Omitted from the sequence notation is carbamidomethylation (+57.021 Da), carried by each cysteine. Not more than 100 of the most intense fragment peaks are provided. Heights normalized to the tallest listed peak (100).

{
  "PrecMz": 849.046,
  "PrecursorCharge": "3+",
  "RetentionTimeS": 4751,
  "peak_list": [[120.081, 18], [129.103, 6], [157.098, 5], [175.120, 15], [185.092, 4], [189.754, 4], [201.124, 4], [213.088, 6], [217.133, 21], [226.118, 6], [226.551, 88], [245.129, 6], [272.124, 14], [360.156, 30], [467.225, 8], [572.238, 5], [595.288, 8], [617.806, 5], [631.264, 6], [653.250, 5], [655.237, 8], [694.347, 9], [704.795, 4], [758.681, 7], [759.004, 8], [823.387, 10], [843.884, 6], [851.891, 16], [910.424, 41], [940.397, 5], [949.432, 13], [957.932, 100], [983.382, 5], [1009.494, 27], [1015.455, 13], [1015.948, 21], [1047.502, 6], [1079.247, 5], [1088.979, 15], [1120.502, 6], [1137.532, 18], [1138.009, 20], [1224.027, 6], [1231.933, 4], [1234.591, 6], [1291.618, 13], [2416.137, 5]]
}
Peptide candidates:
- VGDPFDPDNFQGPQVSEVQYER and a sodium ion in place of a proton (+21.982 Da), position not fixed by the fragments | 90%
Peaks accounted for: 120.081: imm(F); 129.103: a2; 157.098: b2; 175.120: y1; 185.092: internal-DP-CO; 213.088: internal-DP; 217.133: internal-PF-CO; 226.118: internal-PQ; 245.129: internal-PF; 272.124: b3; 360.156: internal-DPF; 467.225: y3; 595.288: y4; 617.806: y10²⁺; 631.264: b6; 694.347: y5; 823.387: y6; 910.424: y7; 949.432: y16-NH3²⁺; 957.932: y16²⁺; 1009.494: y8; 1015.455: y17²⁺; 1015.948: y17²⁺ 13C; 1088.979: y18²⁺; 1137.532: y9; 1234.591: y10; 1291.618: y11

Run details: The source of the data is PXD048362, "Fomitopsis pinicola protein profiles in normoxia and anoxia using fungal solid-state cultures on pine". Sample organism: Fomitopsis pinicola. The digestion used trypsin. Which instrument? Orbitrap Exploris 480.